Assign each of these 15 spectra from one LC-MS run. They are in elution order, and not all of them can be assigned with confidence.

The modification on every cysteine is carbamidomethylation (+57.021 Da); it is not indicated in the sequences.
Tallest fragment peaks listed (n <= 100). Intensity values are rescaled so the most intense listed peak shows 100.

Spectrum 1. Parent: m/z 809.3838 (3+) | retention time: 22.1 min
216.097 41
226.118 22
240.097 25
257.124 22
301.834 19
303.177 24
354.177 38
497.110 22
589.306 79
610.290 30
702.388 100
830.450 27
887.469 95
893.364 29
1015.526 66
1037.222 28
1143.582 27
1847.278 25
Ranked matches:
* SQPQQQQSQDQQQGQLSAQQR - 90%
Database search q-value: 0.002
Annotated peaks: 702.39: y6, 887.47: y8, 589.31: y5, 1015.53: y9, 216.10: b2, 354.18: int QPQ, 610.29: int PQQQQ, 830.45: y7, 1143.58: y10, 303.18: y2, 226.12: int QP, 257.12: int QQ

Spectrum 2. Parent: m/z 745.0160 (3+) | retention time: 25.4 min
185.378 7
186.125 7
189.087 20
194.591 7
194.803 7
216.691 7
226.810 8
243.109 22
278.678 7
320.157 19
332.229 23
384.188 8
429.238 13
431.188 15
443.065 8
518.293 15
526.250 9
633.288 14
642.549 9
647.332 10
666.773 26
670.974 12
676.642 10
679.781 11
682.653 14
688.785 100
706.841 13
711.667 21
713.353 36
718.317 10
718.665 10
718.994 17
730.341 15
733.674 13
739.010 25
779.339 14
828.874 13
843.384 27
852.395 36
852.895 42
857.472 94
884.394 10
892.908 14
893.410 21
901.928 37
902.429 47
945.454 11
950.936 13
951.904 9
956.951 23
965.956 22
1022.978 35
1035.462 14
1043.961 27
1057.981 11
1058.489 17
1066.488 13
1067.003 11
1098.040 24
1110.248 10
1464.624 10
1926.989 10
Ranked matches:
* TSNQVYESAETKPLEGEGKK and a calcium ion in place of two protons (+37.947 Da), position not fixed by the fragments - 90%
Annotated peaks: 688.79: b12^2, 857.47: y8, 902.43: y16^2 iso1, 852.90: y15^2 iso1, 901.93: y16^2, 852.40: y15^2, 1022.98: y18^2, 1043.96: b19^2, 843.38: y15-H2O^2, 739.01: p-H2O^3, 332.23: y3, 956.95: y17-H2O^2, 965.96: y17^2, 243.11: int NQ, 893.41: y16-NH3^2, 189.09: b2, 1058.49: y19-NH3^2 iso1, 518.29: y5, 431.19: b4, 1066.49: y19^2, 429.24: y8^2, 1057.98: y19-NH3^2, 679.78: b12-H2O^2, 647.33: y6, 526.25: int PLEGE, 186.13: int GK

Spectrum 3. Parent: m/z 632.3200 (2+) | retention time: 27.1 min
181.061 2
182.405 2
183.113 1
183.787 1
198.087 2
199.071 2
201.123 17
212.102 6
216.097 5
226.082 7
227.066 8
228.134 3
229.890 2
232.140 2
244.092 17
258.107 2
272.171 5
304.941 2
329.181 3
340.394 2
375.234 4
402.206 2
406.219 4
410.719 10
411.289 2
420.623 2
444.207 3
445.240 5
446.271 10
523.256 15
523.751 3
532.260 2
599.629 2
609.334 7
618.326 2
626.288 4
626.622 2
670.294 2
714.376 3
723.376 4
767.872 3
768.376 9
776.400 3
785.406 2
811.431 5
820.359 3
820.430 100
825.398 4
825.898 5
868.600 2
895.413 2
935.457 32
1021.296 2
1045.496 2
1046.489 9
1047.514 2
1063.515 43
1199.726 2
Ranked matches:
* TVQDPNYATVR - 99%
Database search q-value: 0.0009
Annotated peaks: 820.43: y7, 1063.52: y9, 935.46: y8, 201.12: b2, 244.09: int QD, 410.72: y7^2, 446.27: y4, 1046.49: y9-NH3, 609.33: y5, 212.10: int PN, 216.10: int QD-CO, 375.23: y3, 723.38: y6, 523.75: y9-NH3^2, 228.13: int VQ, 444.21: b4, 329.18: b3, 532.26: y9^2, 402.21: y7-NH3^2, 1045.50: y9-H2O, 183.11: b2-H2O

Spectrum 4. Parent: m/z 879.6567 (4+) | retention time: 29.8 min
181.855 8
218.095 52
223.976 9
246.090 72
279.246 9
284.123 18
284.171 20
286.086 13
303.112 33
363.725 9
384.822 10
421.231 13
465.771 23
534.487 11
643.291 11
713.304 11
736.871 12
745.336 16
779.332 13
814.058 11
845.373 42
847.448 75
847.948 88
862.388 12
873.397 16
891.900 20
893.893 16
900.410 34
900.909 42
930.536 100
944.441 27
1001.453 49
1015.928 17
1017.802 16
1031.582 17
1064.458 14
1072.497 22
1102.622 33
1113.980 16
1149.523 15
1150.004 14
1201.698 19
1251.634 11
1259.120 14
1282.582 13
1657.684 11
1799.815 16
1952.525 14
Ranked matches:
* NMGYGGGLLHSHVQTYPEGSTQQQVTCYHHK as its M+1 isotope - 90%
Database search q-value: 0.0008
Annotated peaks: 246.09: b2, 218.10: a2, 900.91: y15^2 iso1, 845.37: y6, 900.41: y15^2, 303.11: b3, 944.44: y7, 1072.50: y8, 284.17: y2, 891.90: y15-NH3^2, 284.12: int PEG, 1799.82: y15, 1149.52: b22-NH3^2, 421.23: y3, 286.09: b3-NH3

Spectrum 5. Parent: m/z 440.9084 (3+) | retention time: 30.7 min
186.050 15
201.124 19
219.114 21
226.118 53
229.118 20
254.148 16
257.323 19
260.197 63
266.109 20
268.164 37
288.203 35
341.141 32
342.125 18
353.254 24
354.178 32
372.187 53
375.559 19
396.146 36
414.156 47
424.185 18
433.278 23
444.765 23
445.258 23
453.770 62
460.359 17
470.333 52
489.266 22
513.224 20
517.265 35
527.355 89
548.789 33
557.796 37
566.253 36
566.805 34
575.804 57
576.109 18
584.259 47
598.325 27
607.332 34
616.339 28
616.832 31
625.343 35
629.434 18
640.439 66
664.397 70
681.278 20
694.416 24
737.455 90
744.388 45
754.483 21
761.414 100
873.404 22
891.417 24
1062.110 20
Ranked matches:
* AVEDKNIGPLIK with an aluminium ion in place of three protons (+23.958 Da) (unlocalised) - 90%
Annotated peaks: 737.46: y7-NH3, 527.36: y5, 640.44: y6, 260.20: y2, 575.80: y10^2, 470.33: y4, 268.16: int IGP, 625.34: y11^2, 566.81: y10-H2O^2, 341.14: b6^2, 616.83: y11-NH3^2, 616.34: y11-H2O^2, 433.28: y8-NH3^2, 754.48: y7, 681.28: b6

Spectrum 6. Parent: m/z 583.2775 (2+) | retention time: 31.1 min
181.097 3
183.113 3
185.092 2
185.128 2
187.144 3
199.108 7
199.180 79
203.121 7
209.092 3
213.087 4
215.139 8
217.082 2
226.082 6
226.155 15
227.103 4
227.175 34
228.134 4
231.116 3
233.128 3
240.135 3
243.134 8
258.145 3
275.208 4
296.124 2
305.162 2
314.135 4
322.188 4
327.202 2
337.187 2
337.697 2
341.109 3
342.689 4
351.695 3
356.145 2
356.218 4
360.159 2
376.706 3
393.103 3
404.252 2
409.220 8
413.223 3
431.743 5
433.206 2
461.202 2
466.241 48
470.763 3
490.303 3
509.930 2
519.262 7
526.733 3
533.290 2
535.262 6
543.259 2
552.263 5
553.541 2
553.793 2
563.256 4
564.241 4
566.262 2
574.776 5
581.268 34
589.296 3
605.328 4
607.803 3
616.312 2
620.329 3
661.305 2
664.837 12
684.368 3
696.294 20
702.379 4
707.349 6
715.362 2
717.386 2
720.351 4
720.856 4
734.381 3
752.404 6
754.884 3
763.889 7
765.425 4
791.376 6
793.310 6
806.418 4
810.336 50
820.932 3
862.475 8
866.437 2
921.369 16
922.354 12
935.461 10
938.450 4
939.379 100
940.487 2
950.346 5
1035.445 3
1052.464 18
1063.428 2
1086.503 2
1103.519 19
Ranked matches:
* LLENDN[Deamidated]GSFR - 99%
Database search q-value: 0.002
Annotated peaks: 939.38: y8, 199.18: a2, 810.34: y7, 466.24: y4, 581.27: y5, 227.18: b2, 696.29: y6, 1052.46: y9, 921.37: y8-H2O, 922.35: y8-NH3, 243.13: int LE, 215.14: int LE-CO, 409.22: y3, 793.31: y7-NH3, 322.19: y2, 563.26: y5-H2O, 564.24: y5-NH3, 356.22: b3, 526.73: y9^2, 1035.45: y9-NH3, 305.16: y2-NH3

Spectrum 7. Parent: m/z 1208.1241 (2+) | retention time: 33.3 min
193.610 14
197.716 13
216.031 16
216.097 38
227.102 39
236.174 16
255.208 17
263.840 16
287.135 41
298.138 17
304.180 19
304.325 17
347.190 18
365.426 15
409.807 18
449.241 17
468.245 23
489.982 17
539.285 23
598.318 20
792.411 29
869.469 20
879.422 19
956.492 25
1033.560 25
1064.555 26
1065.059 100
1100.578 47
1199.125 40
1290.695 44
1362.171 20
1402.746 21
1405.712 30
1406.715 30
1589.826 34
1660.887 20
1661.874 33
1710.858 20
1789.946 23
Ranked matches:
* TNAPEIQAAIDKEGAISKETEAK as its M+1 isotope - 90%
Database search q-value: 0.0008
Annotated peaks: 1065.06: y20^2 iso1, 1290.70: y12, 287.14: b3, 1199.13: p-NH3^2, 216.10: b2, 1589.83: y15, 1406.72: y13 iso1, 1405.71: y13, 792.41: y7, 1064.56: y20^2, 1033.56: y10, 539.29: int PEIQA, 468.25: int PEIQ, 1660.89: y16, 879.42: b9-NH3, 347.19: y3, 298.14: int APE

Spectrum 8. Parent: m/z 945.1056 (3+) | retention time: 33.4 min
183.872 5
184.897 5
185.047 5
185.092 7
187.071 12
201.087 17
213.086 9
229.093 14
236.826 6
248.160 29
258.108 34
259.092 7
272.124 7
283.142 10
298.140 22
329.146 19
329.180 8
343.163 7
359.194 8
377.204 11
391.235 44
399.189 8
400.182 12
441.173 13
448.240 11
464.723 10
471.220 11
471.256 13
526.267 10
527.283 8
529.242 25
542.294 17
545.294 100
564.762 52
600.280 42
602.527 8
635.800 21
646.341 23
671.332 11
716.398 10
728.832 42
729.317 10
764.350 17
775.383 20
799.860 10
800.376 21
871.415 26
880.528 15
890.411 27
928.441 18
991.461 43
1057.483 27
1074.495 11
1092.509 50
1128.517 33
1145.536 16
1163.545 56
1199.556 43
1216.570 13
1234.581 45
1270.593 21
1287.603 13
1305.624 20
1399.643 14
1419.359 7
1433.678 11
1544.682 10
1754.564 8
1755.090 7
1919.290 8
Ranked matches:
* KAEAAAEEAGEAAAEGAAAATTDETPAETK as its M+1 isotope - 99%
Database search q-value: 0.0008
Annotated peaks: 545.29: y5, 1163.55: y11, 564.76: b12^2, 1092.51: y10, 1234.58: y12, 991.46: y9, 1199.56: b13, 728.83: b16^2, 600.28: b13^2, 258.11: int EAG, 1128.52: b12, 248.16: y2, 890.41: y8, 1057.48: b11, 871.42: b9, 529.24: b11^2, 646.34: y6, 298.14: int PAE, 1270.59: b14, 800.38: b8, 635.80: b14^2, 1305.62: y13, 775.38: y7, 329.15: int AGEA, 928.44: b10, 764.35: b17^2, 201.09: int AE, 542.29: b6, 1145.54: y11-H2O, 1399.64: b15, 1216.57: y12-H2O, 1287.60: y13-H2O, 471.26: b5, 187.07: int GE, 377.20: y3, 671.33: b7, 448.24: y4, 1433.68: y15, 1074.50: y10-H2O, 464.72: b10^2, 527.28: y5-H2O, 329.18: b3, 399.19: int ETPA, 359.19: y3-H2O, 259.09: int EE, 343.16: int AEAA, 272.12: int AEA

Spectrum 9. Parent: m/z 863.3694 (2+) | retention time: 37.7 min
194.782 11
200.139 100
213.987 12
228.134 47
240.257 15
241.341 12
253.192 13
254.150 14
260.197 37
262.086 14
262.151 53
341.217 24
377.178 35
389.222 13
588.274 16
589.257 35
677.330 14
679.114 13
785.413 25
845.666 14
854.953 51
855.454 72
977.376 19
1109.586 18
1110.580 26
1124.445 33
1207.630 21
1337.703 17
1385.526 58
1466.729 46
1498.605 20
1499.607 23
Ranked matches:
* NILTCFNNCPN[Deamidated]DSR - 85%
* NILTCFNN[Deamidated]CPNDSR - 5%
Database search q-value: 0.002
Annotated peaks (top candidate): 200.14: a2, 1385.53: y11, 262.15: y2, 228.13: b2, 589.26: y5, 377.18: y3, 1124.45: y9, 341.22: b3, 1499.61: y12 iso1, 1498.61: y12, 977.38: y8, 262.09: int TC

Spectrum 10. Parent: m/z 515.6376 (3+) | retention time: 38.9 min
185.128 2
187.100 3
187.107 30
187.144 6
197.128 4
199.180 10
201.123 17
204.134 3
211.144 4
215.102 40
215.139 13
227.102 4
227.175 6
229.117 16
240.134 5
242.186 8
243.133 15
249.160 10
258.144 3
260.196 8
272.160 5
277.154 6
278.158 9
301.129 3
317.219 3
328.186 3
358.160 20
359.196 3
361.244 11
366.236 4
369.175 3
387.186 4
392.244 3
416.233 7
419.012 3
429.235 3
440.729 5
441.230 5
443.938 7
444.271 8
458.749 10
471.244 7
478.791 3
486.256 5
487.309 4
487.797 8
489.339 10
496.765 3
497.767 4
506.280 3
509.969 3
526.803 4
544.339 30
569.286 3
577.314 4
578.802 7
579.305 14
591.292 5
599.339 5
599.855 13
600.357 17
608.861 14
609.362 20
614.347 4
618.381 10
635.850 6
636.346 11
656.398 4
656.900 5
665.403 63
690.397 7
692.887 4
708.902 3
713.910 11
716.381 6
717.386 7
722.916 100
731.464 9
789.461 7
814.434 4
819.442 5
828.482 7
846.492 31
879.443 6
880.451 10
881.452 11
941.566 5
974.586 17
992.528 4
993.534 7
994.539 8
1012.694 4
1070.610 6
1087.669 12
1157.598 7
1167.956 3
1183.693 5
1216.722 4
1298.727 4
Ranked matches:
* VDLELKDLEKTLK as its M+1 isotope - 99%
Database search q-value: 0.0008
Annotated peaks: 722.92: y12^2, 665.40: y11^2, 215.10: b2, 846.49: y7, 187.11: a2, 544.34: y9^2, 358.16: int DLE, 609.36: y10^2 iso1, 600.36: y10-H2O^2 iso1, 201.12: int DL-CO, 974.59: y8, 229.12: int DL, 243.13: int LE, 608.86: y10^2, 599.86: y10-H2O^2, 215.14: int TL, 1087.67: y9, 361.24: y3, 713.91: y12-H2O^2, 489.34: y4, 618.38: y5, 731.46: y6, 444.27: y11^3 iso1, 242.19: y2-H2O, 487.80: y8^2, 260.20: y2, 690.40: b12-H2O^2, 443.94: y11^3, 471.24: int DLEL, 828.48: y7-H2O, 187.14: int TL-CO, 240.13: int EK-H2O, 656.90: y11-H2O^2 iso1, 486.26: int ELKD, 656.40: y11-H2O^2, 366.24: y6^2, 197.13: int TL-H2O, 1216.72: y10, 258.14: int EK, 478.79: y8-H2O^2, 328.19: b3

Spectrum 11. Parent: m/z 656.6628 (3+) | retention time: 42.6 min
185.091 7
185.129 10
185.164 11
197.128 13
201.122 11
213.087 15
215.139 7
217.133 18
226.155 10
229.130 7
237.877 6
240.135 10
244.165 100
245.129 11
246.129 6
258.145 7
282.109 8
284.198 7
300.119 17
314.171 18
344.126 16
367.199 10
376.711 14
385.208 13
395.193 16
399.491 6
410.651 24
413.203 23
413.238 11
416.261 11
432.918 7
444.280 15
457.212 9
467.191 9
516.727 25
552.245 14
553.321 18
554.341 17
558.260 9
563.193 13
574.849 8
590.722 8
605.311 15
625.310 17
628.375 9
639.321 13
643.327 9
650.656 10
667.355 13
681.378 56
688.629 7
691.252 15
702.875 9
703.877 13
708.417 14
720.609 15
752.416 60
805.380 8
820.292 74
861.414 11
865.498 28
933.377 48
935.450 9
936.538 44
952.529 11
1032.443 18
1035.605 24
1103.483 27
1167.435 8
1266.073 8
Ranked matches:
* M[Oxidation]GFND[Dehydrated]QEIVALAGAHALGR - 75%
* M[Oxidation]GFNDQE[Dehydrated]IVALAGAHALGR - 10%
Annotated peaks (top candidate): 820.29: b7, 752.42: y8, 681.38: y7, 933.38: b8, 936.54: y10, 865.50: y9, 1103.48: b10, 1035.61: y11, 553.32: y5, 1032.44: b9, 691.25: b6, 376.71: y8^2, 563.19: b5, 413.24: int EIVA, 416.26: y4, 650.66: p-H2O^3, 574.85: y12^2, 284.20: int IVA

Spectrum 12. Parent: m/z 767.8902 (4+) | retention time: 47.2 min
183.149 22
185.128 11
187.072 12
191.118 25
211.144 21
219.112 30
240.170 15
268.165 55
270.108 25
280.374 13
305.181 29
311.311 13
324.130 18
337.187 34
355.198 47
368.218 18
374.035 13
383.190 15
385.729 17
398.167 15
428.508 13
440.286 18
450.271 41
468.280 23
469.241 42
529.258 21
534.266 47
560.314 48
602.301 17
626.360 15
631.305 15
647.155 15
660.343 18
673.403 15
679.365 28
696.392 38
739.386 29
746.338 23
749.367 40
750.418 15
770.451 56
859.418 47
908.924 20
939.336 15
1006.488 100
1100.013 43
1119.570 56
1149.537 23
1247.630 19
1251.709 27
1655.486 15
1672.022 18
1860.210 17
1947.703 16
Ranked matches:
* FAMGLGLTERDMLDHEPLGDVPIGSLQR as its M+1 isotope - 60%
Annotated peaks: 770.45: y7, 268.17: int PLG, 560.31: y5, 355.20: int PIGS, 1100.01: b20^2, 219.11: b2, 1251.71: y12, 191.12: a2, 468.28: int PIGSL, 1149.54: b21^2, 908.92: b16^2, 385.73: y7^2, 383.19: int PLGD, 673.40: y6, 626.36: y12^2

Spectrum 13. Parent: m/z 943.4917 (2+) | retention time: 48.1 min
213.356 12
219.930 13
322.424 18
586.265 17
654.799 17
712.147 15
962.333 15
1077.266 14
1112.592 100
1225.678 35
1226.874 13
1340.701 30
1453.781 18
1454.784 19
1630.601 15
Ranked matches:
* MTQALDLPQLEVELER as its M+1 isotope - 90%
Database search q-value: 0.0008
Annotated peaks: 1112.59: y9, 1225.68: y10, 1340.70: y11, 1454.78: y12 iso1, 1453.78: y12

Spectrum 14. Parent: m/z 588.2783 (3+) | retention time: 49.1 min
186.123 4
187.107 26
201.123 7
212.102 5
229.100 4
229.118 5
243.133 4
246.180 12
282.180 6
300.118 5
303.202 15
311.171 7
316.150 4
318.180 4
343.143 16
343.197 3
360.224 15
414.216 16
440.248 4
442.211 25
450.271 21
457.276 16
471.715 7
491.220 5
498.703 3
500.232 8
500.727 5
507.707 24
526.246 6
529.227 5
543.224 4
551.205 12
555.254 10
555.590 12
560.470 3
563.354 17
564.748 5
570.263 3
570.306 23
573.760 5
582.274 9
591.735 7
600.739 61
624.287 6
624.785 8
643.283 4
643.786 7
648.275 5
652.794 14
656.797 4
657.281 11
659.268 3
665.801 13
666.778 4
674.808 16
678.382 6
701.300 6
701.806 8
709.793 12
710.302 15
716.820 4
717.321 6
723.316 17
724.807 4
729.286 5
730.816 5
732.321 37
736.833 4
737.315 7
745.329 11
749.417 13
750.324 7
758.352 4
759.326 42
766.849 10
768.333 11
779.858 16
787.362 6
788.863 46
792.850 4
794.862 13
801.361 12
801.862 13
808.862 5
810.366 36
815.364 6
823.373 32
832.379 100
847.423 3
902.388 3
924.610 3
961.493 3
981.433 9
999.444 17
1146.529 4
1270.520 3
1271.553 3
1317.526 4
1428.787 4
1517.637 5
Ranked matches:
* VSIDTTFPDADIFGVK with a calcium ion in place of two protons (+37.947 Da) (unlocalised) - 90%
Annotated peaks: 832.38: y15^2, 788.86: y14^2, 732.32: y13^2, 823.37: y15-H2O^2, 187.11: b2, 450.27: y4, 723.32: y13-H2O^2, 563.35: y5, 999.44: y9, 674.81: y12^2, 779.86: y14-H2O^2, 303.20: y3, 749.42: y7, 665.80: y12-H2O^2, 246.18: y2, 555.59: y15^3 iso1, 555.25: y15^3, 582.27: p-H2O^3, 981.43: y9-H2O, 624.79: y11^2 iso1, 201.12: int SI, 678.38: y6, 282.18: y5^2, 526.25: y14^3, 624.29: y11^2, 573.76: y10^2, 229.12: int ID, 1517.64: b14, 491.22: y9-H2O^2, 316.15: int SID, 318.18: int IFG, 902.39: y8

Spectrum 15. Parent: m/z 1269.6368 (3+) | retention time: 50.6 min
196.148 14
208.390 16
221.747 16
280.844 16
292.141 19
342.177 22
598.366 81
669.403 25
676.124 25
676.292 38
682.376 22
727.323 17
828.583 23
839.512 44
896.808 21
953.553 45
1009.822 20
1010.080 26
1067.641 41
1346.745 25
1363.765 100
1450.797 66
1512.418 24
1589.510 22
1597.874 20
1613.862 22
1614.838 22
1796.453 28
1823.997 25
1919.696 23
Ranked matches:
* NLNYPSTSSTIPSQTFDEPLYSPAELNGLAPVNLR as its M+1 isotope - 90%
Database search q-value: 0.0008
Annotated peaks: 1363.77: y13, 598.37: y5, 1450.80: y14, 953.55: y9, 839.51: y8, 676.29: int PSQTFD, 669.40: y6, 1346.75: y13-NH3, 1824.00: y17, 1613.86: y15, 342.18: b3

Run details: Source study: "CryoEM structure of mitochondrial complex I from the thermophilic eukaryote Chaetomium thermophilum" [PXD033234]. The sample was obtained from Thermochaetoides thermophila. Mitochondrial complex I was purified from the thermophilic fungus Chaetomium thermophilum for a cryo-EM structure study. A single proteomic run checks the protein composition of the purified complex. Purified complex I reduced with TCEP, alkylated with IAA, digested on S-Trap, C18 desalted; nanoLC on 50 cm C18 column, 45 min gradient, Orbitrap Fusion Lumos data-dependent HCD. The protease here was trypsin. Instrument used: Orbitrap Fusion Lumos. Fragmentation used: HCD.